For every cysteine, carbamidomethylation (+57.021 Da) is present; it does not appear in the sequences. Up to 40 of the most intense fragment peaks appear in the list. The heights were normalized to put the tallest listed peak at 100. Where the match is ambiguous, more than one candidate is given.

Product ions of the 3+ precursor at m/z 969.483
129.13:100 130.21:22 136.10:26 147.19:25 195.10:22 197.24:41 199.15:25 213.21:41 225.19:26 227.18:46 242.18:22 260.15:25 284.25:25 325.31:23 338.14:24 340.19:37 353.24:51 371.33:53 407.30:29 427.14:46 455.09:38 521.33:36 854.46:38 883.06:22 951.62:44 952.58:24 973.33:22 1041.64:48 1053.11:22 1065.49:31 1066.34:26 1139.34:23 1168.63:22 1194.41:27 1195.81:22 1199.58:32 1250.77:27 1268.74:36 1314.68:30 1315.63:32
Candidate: no reliable match
Neutral mass: 2905.427 Da

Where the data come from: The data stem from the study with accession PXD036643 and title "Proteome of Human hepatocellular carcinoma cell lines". Sampled organism(s): Homo sapiens. Sample details: run type: fraction series; strain: HCCLM3; material: cultured cells; health: hepatocellular carcinoma; medium: DMEM with 10% fetal bovine serum; extract: whole-cell lysate tryptic peptides, high-pH reversed-phase fractionated; fraction: 5. The peptides come from proteins digested with trypsin. For these measurements the instrument was Q Exactive HF and fragmentation was done by HCD. The fragment scans are low resolution (about ±0.5 m/z).